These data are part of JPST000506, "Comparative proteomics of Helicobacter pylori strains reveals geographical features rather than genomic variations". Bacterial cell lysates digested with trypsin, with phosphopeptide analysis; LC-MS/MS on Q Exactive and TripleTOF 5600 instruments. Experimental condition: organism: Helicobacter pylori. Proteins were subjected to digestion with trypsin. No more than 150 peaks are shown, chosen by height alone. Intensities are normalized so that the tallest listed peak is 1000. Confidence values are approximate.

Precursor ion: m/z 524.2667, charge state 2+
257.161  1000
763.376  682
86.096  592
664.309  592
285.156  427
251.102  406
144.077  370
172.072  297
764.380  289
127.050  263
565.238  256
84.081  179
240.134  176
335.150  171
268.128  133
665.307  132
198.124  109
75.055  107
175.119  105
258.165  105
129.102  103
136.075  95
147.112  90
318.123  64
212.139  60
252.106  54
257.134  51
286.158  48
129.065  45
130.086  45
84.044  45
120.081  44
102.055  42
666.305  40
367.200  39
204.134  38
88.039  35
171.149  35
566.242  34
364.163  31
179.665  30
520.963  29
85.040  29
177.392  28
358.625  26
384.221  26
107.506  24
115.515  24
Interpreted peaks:
| m/z | ion |
|---|---|
| 175.119 | y1+ |
| 335.150 | y2+ |
| 565.238 | y4+ |
| 664.309 | y5+ |
| 763.376 | y6+ |
| 172.072 | b1+ |
| 285.156 | b2+ |
| 384.221 | b3+ |
| 318.123 | y2-NH3+ |
| 268.128 | b2-NH3+ |
| 367.200 | b3-NH3+ |
| 144.077 | a1+ |
| 257.161 | a2+ |
| 84.044 | immonium E-H2O |
| 86.096 | immonium L/I |
| 102.055 | immonium E |
| 258.165 | a2+ iso1 |
| 286.158 | b2+ iso1 |
| 566.242 | y4+ iso1 |
| 665.307 | y5+ iso1 |
| 666.305 | y5+ iso2 |
| 764.380 | y6+ iso1 |
Hits:
  [Carbamidomethyl]-NLVVTEC[Carbamidomethyl]R, probability 0.80
Observed mass: 1046.519 Da